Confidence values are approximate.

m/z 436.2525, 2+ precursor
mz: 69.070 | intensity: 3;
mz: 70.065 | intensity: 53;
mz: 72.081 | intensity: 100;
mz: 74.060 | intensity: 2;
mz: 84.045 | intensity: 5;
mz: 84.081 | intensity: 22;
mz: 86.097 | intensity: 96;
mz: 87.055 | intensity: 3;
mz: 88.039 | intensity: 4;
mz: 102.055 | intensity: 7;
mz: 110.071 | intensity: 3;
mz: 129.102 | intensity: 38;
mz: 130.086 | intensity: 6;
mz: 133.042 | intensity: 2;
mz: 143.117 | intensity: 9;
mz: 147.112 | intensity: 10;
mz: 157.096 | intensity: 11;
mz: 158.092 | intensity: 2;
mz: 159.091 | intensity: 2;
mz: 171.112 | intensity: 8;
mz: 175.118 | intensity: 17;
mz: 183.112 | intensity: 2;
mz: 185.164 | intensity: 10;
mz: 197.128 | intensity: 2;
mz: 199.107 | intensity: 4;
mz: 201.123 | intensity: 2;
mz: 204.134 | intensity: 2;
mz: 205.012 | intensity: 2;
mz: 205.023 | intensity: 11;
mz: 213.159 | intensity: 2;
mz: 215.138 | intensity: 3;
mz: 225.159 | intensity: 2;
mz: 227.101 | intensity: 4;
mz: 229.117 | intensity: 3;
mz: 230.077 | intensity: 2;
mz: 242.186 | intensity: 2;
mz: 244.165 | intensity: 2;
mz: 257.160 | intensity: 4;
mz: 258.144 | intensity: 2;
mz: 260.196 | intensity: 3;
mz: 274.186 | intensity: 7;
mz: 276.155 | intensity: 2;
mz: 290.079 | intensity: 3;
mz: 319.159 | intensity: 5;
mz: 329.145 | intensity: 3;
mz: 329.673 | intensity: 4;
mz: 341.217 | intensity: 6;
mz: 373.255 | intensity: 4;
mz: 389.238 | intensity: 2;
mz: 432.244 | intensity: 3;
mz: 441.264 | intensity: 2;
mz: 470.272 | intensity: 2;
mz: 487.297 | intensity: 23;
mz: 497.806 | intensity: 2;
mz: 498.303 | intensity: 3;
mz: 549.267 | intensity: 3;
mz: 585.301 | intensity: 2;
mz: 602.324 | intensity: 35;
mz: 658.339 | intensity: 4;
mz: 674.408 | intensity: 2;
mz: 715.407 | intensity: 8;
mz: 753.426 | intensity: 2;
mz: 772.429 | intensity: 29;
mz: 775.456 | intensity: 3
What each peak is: y1 +R at 175.118; y2 +V at 274.186; y3 +V at 373.255; y4 +N at 487.297; y5 +D at 602.324; y6 +I at 715.407; y7 +G at 772.429; b2 +VG at 157.096; y1-NH3 at 158.092; y2-NH3 at 257.160; y4-NH3 at 470.272; y5-NH3 at 585.301; a2 at 129.102; a3 at 242.186; int GI-CO at 143.117; int GI at 171.112; int ID-CO at 201.123; int ID at 229.117; int DN at 230.077; int DNV at 329.145; immonium V at 72.081; immonium L/I at 86.097; immonium N at 87.055; immonium D at 88.039
Suggested sequence: VGIDNVVR, high
Formula: C37H66N12O12; Cleavages seen: 7 of 7; Neutral mass: 870.490 Da

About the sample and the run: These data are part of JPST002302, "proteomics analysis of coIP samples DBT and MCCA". The sample material stems from Mus musculus. Conditions of this sample: genotype: wild type; treatment: anti-MCCA antibody pull-down. The proteins had been digested by trypsin. Precursors were fragmented using HCD; instrument: Q Exactive.